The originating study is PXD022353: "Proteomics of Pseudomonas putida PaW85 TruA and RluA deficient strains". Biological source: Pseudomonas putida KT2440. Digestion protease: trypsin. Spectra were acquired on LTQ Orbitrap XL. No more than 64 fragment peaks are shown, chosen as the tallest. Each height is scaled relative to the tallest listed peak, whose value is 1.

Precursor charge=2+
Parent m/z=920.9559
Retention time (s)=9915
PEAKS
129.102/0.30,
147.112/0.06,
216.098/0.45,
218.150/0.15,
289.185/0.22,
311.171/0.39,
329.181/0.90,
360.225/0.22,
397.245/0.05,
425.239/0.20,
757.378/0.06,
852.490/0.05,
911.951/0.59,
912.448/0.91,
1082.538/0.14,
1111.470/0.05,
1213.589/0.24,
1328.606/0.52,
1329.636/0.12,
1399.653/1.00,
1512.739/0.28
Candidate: QSLIADMDDHELLAAAK - 50% or QSLIADMDDHEILAAAK - 50%
Precursor neutral mass: 1839.897 Da
Annotated peaks (first sequence): 147.11 (y1) | 218.15 (y2) | 289.19 (y3) | 360.23 (y4) | 852.49 (y8) | 1082.54 (y10) | 1213.59 (y11) | 1328.61 (y12) | 1399.65 (y13) | 1512.74 (y14) | 216.10 (b2) | 329.18 (b3) | 129.10 (y1-H2O) | 311.17 (b3-H2O) | 425.24 (b4-NH3) | 911.95 (precursor-H2O++) | 912.45 (precursor-NH3++)